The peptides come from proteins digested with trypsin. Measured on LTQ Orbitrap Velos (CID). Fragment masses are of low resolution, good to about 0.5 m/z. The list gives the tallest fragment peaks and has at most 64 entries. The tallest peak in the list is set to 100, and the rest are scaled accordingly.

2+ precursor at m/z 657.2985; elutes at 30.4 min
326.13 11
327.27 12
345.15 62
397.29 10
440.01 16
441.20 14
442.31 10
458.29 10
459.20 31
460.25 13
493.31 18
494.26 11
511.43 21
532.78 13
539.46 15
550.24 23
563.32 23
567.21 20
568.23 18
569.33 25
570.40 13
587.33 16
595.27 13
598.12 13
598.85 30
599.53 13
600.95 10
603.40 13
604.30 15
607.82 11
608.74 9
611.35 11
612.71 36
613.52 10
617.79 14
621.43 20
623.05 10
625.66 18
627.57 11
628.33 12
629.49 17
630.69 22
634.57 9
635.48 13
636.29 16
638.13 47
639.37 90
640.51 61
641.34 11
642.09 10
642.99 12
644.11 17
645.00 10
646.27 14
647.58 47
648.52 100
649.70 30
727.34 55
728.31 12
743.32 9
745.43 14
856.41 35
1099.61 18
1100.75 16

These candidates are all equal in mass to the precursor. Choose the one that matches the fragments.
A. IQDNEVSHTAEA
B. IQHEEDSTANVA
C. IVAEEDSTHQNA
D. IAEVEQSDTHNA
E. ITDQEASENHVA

Answer: E (ITDQEASENHVA). Ion types: b and y; matched: 2 for A, 3 for B, 3 for C, 4 for D and 13 for E.

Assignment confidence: high
Ion assignments: 326.13 = y3, 458.29 = b4, 550.24 = y10++, 569.33 = y5 or b5-H2O, 587.33 = b5, 600.95 = y11++, 648.52 = parent-H2O++, 727.34 = y7, 745.43 = b7, 856.41 = y8, 1099.61 = y10, 1100.75 = y10 iso1